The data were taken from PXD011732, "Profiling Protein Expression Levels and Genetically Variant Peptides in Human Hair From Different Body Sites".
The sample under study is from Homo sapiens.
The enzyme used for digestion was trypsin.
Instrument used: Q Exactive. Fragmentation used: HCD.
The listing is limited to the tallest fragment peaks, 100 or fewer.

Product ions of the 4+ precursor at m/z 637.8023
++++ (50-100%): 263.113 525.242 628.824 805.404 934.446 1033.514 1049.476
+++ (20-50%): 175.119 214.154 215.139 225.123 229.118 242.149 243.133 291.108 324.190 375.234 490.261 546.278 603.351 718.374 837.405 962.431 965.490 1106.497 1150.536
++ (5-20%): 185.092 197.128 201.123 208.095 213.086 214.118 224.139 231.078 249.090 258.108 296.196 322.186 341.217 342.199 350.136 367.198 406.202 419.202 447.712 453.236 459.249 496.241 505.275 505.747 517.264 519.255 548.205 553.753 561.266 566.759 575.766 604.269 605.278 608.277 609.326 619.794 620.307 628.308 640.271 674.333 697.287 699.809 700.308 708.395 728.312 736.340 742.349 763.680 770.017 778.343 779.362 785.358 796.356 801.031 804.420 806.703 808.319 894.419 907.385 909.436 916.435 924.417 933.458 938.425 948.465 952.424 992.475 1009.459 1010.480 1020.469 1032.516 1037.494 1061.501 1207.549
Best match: IQEASH(cam)SQVLTM(ox)TPDYQSHFR (prob. 0.60); or IQE(cam)ASHSQVLTM(ox)TPDYQSHFR (prob. 0.10)
Positional isomers that this scan does not fully resolve.
Neutral mass: 2547.180 Da
Interpreted peaks, taking the likeliest candidate: 175.119 y1, 322.186 y2, 459.249 y3, 546.278 y4, 674.333 y5, 837.405 y6, 419.202 y6^2, 952.424 y7, 1049.476 y8, 525.242 y8^2, 1150.536 y9, 575.766 y9^2, 699.809 y11^2, 242.149 b2, 938.425 b8, 1037.494 b9, 519.255 b9^2, 566.759 y9-H2O^2, 640.271 y10-H2O^2, 224.139 b2-H2O, 225.123 b2-NH3, 1020.469 b9-NH3, 214.154 a2, 341.217 internal QVL, 350.136 internal TM(ox)T, 700.308 y11^2 iso1